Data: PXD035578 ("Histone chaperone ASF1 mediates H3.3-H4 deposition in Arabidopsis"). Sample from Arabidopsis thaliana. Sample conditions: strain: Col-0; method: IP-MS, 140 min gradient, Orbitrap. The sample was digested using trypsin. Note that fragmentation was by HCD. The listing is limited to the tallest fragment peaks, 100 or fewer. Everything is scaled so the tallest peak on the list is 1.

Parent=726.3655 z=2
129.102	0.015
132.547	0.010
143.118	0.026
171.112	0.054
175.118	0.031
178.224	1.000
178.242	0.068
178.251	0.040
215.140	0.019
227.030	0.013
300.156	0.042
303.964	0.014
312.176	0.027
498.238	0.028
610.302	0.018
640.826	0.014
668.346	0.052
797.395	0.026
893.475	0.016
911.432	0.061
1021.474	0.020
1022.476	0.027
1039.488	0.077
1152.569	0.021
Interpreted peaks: 175.118 y1; 312.176 y2; 498.238 y4; 668.346 y6; 797.395 y7; 911.432 y8; 1039.488 y9; 1152.569 y10; 171.112 b2; 300.156 b3; 1021.474 y9-H2O; 1022.476 y9-NH3; 143.118 a2
Proposed sequence: VAEIQNEGLGEHR
Estimated confidence: near certain
Alternatives: none
PTMs: none
Molecular formula: C60H98N20O22
Monoisotopic mass: 1450.7165 Da
Matched intensity: 29%
Bond coverage: 9 of 12
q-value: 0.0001
Neutral mass: 1450.716 Da
Residues whose order the peaks leave open: V1-A2, G8-L9, G10-E11